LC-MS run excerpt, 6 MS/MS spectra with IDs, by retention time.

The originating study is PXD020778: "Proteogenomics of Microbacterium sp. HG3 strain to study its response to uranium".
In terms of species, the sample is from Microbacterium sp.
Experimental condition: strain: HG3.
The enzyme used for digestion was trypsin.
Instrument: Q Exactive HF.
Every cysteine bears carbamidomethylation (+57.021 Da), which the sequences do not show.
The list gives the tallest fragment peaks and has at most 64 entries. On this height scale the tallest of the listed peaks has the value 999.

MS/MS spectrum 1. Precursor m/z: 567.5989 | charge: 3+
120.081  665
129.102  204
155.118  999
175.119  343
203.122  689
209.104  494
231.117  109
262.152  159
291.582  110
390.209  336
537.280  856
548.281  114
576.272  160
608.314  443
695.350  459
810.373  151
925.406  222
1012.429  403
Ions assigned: {"y1 +R": 175.119, "y2 +S": 262.152, "y3 +Q": 390.209, "y4 +F": 537.280, "y5 +A": 608.314, "y6 +S": 695.350, "y7 +D": 810.373, "y8 +D": 925.406, "y9 +S": 1012.429, "b2 +VM": 231.117, "b5 +HAH": 576.272, "a2": 203.122, "a5": 548.281, "internal HA": 209.104, "F immonium": 120.081}
Peptide matches:
- VMHAHLSDDSAFQSR | 99%
Mods: none
Order taken from the database: V1-M2, H3-H5

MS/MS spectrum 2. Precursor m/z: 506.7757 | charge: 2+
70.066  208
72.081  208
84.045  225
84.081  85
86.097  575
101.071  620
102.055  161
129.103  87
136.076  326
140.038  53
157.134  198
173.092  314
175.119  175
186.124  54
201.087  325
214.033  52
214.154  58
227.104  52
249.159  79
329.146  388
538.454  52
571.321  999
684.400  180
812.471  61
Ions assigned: {"y1 +R": 175.119, "y5": 571.321, "y6 +L": 684.400, "y7 +Q": 812.471, "b2 +AE": 201.087, "b3 +Q": 329.146, "a2": 173.092, "internal PE": 227.104, "P immonium": 70.066, "V immonium": 72.081, "E-H2O immonium": 84.045, "L/I immonium": 86.097, "Q immonium": 101.071, "E immonium": 102.055}
Peptide matches:
- AEQLPEVAR | 99%
Mods: none
Order taken from the database: A1-E2, P5-A8

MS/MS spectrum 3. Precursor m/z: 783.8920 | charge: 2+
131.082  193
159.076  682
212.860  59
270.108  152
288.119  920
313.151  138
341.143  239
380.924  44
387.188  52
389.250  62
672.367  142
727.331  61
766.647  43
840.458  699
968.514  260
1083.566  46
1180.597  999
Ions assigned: {"y3 +TLR": 389.250, "y6 +PAD": 672.367, "y8 +PA": 840.458, "y10 +GA": 968.514, "y12 +PD": 1180.597, "b2 +SA": 159.076, "b3 +E": 288.119, "b4 +V": 387.188, "b8": 727.331, "b3-H2O": 270.108, "a2": 131.082, "internal PDGA": 341.143}
Peptide matches:
- SAEVPDGAPAPADTLR | 90%
Mods: none
Order taken from the database: S1-A2, P5-D6, G7-A8, P9-A10, P11-D13, T14-R16

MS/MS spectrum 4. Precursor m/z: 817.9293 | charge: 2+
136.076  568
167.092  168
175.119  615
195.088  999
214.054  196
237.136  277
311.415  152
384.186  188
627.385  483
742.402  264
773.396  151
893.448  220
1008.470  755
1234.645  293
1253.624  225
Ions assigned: {"y1 +R": 175.119, "y5": 627.385, "y6 +D": 742.402, "y11": 1253.624, "b9": 893.448, "b10 +D": 1008.470, "b12 +LL": 1234.645, "y3-NH3": 384.186}
Peptide matches:
- GAPRPVEADDLLPER | 90%
Mods: none
Order taken from the database: G1-R4, P5-D9, P13-E14

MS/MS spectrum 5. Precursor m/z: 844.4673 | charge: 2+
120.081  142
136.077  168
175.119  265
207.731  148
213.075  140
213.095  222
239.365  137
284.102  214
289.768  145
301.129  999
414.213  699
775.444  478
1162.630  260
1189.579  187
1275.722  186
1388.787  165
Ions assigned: {"y1 +R": 175.119, "y6": 775.444, "b2 +YH": 301.129, "b3 +L": 414.213, "Y immonium": 136.077}
Peptide matches:
- YHLLATVDPVQLYR | 90%
Mods: none
Order taken from the database: Y1-H2, L4-D8, P9-Y13

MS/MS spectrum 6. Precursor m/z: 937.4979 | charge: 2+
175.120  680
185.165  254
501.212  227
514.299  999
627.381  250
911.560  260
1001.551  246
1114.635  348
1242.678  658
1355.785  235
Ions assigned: {"y1 +R": 175.120, "y4 +PLE": 514.299, "y5 +L": 627.381, "y8 +M[Oxidation]LN": 1001.551, "y9 +L": 1114.635, "y10 +Q": 1242.678, "y11 +I": 1355.785, "b5-H2O": 501.212}
Peptide matches:
- EGQGFIQLM[Oxidation]LNLPLER | 90%
Mods: oxidation on M9
Order taken from the database: E1-F5, M9-N11, P13-E15